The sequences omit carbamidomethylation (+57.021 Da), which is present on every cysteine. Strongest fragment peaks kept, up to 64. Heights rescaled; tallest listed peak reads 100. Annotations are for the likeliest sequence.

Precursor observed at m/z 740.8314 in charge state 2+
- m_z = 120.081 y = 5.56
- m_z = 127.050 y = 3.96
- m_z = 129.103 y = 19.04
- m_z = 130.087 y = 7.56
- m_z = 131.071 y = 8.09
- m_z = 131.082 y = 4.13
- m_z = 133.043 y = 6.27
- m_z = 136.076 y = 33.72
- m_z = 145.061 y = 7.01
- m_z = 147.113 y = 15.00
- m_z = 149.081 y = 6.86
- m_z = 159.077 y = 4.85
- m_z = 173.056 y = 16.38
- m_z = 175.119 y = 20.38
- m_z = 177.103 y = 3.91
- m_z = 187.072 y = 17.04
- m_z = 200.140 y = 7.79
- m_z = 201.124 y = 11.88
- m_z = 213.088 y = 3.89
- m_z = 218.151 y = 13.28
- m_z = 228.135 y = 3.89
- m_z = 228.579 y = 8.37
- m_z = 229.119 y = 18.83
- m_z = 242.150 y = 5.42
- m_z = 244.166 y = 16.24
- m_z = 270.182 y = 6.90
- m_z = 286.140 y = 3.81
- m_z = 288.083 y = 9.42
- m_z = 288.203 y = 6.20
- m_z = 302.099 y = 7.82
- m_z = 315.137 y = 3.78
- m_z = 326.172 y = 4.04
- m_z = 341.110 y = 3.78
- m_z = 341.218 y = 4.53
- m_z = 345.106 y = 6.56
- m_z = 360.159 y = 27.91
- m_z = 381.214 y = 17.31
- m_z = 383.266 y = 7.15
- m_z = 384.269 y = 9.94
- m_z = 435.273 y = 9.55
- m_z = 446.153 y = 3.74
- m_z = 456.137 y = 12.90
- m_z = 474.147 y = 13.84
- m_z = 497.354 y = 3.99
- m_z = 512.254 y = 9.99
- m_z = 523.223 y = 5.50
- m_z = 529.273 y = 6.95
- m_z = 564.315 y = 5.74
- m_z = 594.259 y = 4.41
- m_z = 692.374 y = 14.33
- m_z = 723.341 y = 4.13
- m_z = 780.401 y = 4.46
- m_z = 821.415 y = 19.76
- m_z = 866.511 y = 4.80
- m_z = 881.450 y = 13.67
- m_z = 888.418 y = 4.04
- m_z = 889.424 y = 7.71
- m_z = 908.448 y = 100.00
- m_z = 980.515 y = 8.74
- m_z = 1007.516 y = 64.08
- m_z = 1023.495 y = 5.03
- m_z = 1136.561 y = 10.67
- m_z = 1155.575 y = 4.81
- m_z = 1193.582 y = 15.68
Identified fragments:
ion	m/z
y1 +R	175.119
y2 +L	288.203
y3 +F	435.273
y4 +E	564.315
y5 +Q	692.374
y6 +E	821.415
y7 +S	908.448
y8 +V	1007.516
y9 +E	1136.561
y10 +G	1193.582
b2 +DG	173.056
b3 +D	288.083
b4 +G	345.106
b5 +E	474.147
b5-H2O	456.137
a2	145.061
a5	446.153
GE-CO internal	159.077
GE internal	187.072
EV-CO internal	201.124
EV internal	229.119
GEV internal	286.140
DGE internal	302.099
Imm-F	120.081
Proposed peptides:
* DGDGEVSEQEFLR (0.99)
PTMs: none
Monoisotopic mass: 1479.6478 Da
Cleavages seen: 11 of 12
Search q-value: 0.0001
Source protein: Centrin-2 (CETN2, P41208)
Residues: 152-164
Taxon: Homo sapiens
Measured neutral mass: 1479.648 Da

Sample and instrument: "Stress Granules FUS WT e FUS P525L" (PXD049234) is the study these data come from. Sample origin: Homo sapiens. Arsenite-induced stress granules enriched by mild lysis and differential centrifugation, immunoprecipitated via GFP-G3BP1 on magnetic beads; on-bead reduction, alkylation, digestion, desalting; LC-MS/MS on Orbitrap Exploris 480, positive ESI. Sample details: material: stress granule immunoprecipitate; genotype: FUS wild type; treatment: anti-GFP pull-down (GFP-G3BP1); stress: sodium arsenite 0.5 mM. The peptides result from digestion with trypsin. Acquired on Orbitrap Exploris 480 with HCD.